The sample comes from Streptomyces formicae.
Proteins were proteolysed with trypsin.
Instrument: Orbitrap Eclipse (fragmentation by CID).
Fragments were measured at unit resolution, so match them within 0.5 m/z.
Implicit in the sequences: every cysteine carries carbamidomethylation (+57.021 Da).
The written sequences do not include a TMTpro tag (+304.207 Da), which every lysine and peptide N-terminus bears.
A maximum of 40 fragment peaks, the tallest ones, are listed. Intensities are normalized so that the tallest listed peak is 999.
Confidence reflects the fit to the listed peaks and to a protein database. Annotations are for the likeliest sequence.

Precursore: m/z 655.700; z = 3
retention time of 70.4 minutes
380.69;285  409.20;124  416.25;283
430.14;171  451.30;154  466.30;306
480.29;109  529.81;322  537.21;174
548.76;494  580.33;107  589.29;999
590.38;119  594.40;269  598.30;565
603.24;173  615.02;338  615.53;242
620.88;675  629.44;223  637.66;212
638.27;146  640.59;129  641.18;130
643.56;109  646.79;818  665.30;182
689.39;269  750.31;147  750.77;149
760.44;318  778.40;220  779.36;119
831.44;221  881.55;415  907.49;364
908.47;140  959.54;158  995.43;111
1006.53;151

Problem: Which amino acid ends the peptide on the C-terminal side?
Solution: Arginine (R).

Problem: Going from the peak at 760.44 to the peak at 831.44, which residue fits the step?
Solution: The gap equals 71.00 and corresponds to alanine (A), which has a residue mass of 71.04.

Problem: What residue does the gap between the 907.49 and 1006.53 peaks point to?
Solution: A residue mass of 99.07, that of valine (V), matches the observed gap of 99.04.

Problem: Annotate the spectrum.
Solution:
y3 +PHR: 409.20
y4 +G: 466.30
y5 +A: 537.21
y6 +Q: 665.30
y7 +I: 778.40
y8 +E: 907.49
y9 +V: 1006.53
y11++ +AQ: 603.24
b4: 689.39
b5 +A: 760.44
b6 +A: 831.44
b7 +Q: 959.54
b8++ +V: 529.81
b12++: 750.31
b9++ or y11-H2O++: 594.40
y7 isotope: 779.36
y8 isotope: 908.47

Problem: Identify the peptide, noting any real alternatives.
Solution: LGDVAAQVEIQAGPHR (99%)

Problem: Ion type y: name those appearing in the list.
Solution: y3, y4, y5, y6, y7, y8, y9 and y11.

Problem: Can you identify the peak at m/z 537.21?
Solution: m/z 537.21 is y5: the last 5 residues (AGPHR), charge 1+.